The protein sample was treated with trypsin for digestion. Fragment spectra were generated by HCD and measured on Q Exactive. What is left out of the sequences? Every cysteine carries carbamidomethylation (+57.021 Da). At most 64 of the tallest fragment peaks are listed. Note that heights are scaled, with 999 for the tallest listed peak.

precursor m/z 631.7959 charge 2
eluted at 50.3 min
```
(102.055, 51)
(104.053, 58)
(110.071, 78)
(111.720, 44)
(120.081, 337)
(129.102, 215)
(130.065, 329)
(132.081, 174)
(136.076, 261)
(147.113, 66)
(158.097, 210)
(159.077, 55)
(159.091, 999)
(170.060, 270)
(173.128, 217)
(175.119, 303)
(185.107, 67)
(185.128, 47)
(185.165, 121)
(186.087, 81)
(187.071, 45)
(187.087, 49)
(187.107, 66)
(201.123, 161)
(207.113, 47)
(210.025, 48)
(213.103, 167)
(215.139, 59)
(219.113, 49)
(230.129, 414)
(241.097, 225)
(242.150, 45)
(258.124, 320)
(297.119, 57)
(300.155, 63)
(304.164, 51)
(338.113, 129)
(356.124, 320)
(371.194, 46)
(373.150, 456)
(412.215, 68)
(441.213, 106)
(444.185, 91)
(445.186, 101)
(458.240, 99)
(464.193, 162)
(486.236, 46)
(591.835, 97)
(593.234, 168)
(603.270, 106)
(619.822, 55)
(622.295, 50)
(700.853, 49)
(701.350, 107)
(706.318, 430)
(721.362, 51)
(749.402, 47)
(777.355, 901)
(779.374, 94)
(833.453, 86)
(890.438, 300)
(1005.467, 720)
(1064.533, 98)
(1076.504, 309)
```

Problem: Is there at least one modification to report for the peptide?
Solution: No, there is none to report.

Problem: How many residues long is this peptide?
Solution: The peptide has 10 residues.

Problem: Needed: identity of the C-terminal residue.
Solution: The residue is arginine (R).

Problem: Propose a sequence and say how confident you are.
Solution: WADIALECER
How sure: near certain, 99%

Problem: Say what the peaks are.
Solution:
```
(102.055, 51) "imm. E"
(104.053, 58) "unknown"
(110.071, 78) "unknown"
(111.720, 44) "unknown"
(120.081, 337) "unknown"
(129.102, 215) "unknown"
(130.065, 329) "unknown"
(132.081, 174) "unknown"
(136.076, 261) "unknown"
(147.113, 66) "unknown"
(158.097, 210) "unknown"
(159.077, 55) "int(AD-CO)"
(159.091, 999) "imm. W"
(170.060, 270) "unknown"
(173.128, 217) "unknown"
(175.119, 303) "y1"
(185.107, 67) "unknown"
(185.128, 47) "int(IA)"
(185.165, 121) "unknown"
(186.087, 81) "unknown"
(187.071, 45) "int(AD)"
(187.087, 49) "unknown"
(187.107, 66) "unknown"
(201.123, 161) "unknown"
(207.113, 47) "unknown"
(210.025, 48) "unknown"
(213.103, 167) "unknown"
(215.139, 59) "unknown"
(219.113, 49) "unknown"
(230.129, 414) "a2"
(241.097, 225) "unknown"
(242.150, 45) "unknown"
(258.124, 320) "b2"
(297.119, 57) "unknown"
(300.155, 63) "int(ADI)"
(304.164, 51) "y2"
(338.113, 129) "unknown"
(356.124, 320) "unknown"
(371.194, 46) "int(ADIA)"
(373.150, 456) "b3"
(412.215, 68) "unknown"
(441.213, 106) "unknown"
(444.185, 91) "unknown"
(445.186, 101) "unknown"
(458.240, 99) "a4"
(464.193, 162) "y3"
(486.236, 46) "b4"
(591.835, 97) "unknown"
(593.234, 168) "y4"
(603.270, 106) "unknown"
(619.822, 55) "unknown"
(622.295, 50) "unknown"
(700.853, 49) "unknown"
(701.350, 107) "unknown"
(706.318, 430) "y5"
(721.362, 51) "unknown"
(749.402, 47) "unknown"
(777.355, 901) "y6"
(779.374, 94) "unknown"
(833.453, 86) "unknown"
(890.438, 300) "y7"
(1005.467, 720) "y8"
(1064.533, 98) "unknown"
(1076.504, 309) "y9"
```

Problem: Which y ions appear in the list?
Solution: y1, y2, y3, y4, y5, y6, y7, y8 and y9.